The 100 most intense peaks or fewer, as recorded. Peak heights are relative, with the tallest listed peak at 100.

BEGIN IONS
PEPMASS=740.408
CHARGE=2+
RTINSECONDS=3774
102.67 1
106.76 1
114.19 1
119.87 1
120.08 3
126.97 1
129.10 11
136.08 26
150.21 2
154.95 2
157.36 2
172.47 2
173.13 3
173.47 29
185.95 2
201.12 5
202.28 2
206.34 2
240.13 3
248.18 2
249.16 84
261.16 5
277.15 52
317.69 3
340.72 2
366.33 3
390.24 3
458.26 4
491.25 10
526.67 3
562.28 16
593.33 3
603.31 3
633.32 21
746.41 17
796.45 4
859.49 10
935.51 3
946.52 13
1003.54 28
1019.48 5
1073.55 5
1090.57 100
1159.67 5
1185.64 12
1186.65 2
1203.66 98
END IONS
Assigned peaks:
immonium Y: 136.08
internal IS-CO: 173.13
internal IS: 201.12
a2: 249.16
y2: 261.16
b2: 277.15
b3: 390.24
y4: 491.25
y5: 562.28
y12-H2O²⁺: 593.33
b6-H2O: 603.31
y6: 633.32
y7: 746.41
y8: 859.49
y9: 946.52
y10: 1003.54
y11-NH3: 1073.55
y11: 1090.57
y12-H2O: 1185.64
y12-H2O isotope: 1186.65
y12: 1203.66
Candidate peptides:
* YIISGSLLAATEKN	secure
Modified residues: none | Matched intensity: 84% | Cleavages seen: 10 of 13 | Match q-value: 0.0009 | Taxon: Homo sapiens | Precursor neutral mass: 1478.801 Da | Order not fixed by the main ion series: Y1-I2, T11-E12, K13-N14

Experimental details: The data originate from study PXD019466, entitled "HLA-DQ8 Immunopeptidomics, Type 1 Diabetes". The biological material was derived from Homo sapiens. Measurement was carried out with no protease digestion. Spectra from Orbitrap Fusion.